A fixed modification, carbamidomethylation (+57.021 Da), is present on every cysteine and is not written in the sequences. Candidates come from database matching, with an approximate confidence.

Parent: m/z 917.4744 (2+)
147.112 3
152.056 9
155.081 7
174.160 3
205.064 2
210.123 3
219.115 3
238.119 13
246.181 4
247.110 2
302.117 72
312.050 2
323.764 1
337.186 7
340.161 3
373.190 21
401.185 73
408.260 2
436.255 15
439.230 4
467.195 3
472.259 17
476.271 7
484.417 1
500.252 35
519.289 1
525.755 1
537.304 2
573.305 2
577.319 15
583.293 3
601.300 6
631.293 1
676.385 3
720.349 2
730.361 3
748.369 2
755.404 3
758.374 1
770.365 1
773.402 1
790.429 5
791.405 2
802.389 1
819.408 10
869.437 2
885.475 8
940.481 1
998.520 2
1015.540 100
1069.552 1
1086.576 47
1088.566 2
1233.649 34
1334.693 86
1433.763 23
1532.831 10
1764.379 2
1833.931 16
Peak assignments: 147.112 y1 +K | 246.181 y2 +V | 476.271 y4 +TE | 577.319 y5 +T | 676.385 y6 +V | 790.429 y7 +N | 1015.540 y9 +PQ | 1086.576 y10 +A | 1233.649 y11 +F | 1334.693 y12 +T | 1433.763 y13 +V | 1532.831 y14 +V | 155.081 b2 +PG | 302.117 b3 +M[+15.9949] | 401.185 b4 +V | 500.252 b5 +V | 601.300 b6 +T | 748.369 b7 +F | 819.408 b8 +A | 773.402 y7-NH3 | 998.520 y9-NH3 | 1069.552 y10-NH3 | 238.119 b3-CH4SO | 337.186 b4-CH4SO | 436.255 b5-CH4SO | 537.304 b6-CH4SO | 583.293 b6-H2O | 730.361 b7-H2O | 755.404 b8-CH4SO | 373.190 a4 | 472.259 a5 | 573.305 a6 | 885.475 p-CH4SO 2+ | 1833.931 p | 205.064 int(GM[+15.9949]) | 219.115 int(M[+15.9949]V-CO) | 247.110 int(M[+15.9949]V) | 340.161 int(PQN) | 439.230 int(PQNV)
What it could be:
  PGM[+15.9949]VVTFAPQNVTTEVK 90%
  P[+15.9949]GMVVTFAPQNVTTEVK 10%
The fragments leave the site open.
Modified residues: oxidation on M3; Formula: C81H132N20O26S; Bonds covered: 13 of 16; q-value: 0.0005; Source protein: Elongation factor 1-alpha (eef-1A.1, P53013); Observed mass: 1832.934 Da; Order not fixed by the main ion series: P1-G2, P9-Q10, T14-E15

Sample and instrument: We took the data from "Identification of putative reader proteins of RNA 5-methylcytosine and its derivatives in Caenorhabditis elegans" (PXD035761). Sample from Caenorhabditis elegans. Experimental condition: material: whole worm lysate, RNA bait pulldown; time: gravid adult; medium: NGM plates with E. coli HB101. Proteins were cut into peptides with trypsin. Acquired on Q Exactive. Peaks come from MaxQuant's processed lists, in which most multiply charged fragments are given as 1+.